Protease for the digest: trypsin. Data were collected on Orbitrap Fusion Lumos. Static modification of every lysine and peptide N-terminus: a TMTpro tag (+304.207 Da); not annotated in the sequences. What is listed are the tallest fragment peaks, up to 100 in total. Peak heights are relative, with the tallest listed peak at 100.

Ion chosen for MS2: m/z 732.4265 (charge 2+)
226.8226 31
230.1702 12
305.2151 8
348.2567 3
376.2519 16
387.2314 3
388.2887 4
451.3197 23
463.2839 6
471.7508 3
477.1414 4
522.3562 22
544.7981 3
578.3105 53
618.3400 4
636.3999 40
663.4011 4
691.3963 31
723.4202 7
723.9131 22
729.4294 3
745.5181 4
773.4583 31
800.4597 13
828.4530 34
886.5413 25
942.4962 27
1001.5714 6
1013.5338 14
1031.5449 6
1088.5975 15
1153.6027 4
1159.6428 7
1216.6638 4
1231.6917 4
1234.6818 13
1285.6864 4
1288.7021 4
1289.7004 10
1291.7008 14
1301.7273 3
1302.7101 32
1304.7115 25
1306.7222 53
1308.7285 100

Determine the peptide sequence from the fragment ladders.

The neutral mass is 1462.838 Da for the 2+ precursor at m/z 732.4265.

Series: y; read from: C-terminus; start: water plus a proton (19.018):
y1 451.3197: +432.3019 = K(+304.21)
y2 522.3562: +71.0365 = A
y3 636.3999: +114.0437 = N
y4 773.4583: +137.0584 = H
y5 886.5413: +113.0830 = L/I
y6 1001.5714: +115.0301 = D
y7 1088.5975: +87.0261 = S
From: last y ion; to: whole peptide (MH+); difference: 375.25 = A with the terminal +304.21

b series, N-terminal residue first, counted from a proton (1.007):
b1 376.2519: +375.2446 = A with the terminal +304.21
b2 463.2839: +87.0320 = S
b3 578.3105: +115.0266 = D
b4 691.3963: +113.0858 = L/I
b5 828.4530: +137.0567 = H
b6 942.4962: +114.0432 = N
b7 1013.5338: +71.0376 = A
Last b -> MH+ - H2O (whole peptide): 432.30 = K(+304.21)

The matched sequence, ASDLHNAK, has a theoretical mass of 1462.839 Da. The mass differences alone cannot distinguish L from I.

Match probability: 99%
Fragment assignments:
mz,ion
451.32,y1
522.36,y2
636.40,y3
773.46,y4
387.23,y4++
886.54,y5
1001.57,y6
1088.60,y7
376.25,b1
463.28,b2
578.31,b3
691.40,b4
828.45,b5
942.50,b6
471.75,b6++
1013.53,b7
348.26,a1
663.40,a4
800.46,a5
723.42,p-H2O++
723.91,p-NH3++
305.22,whole tag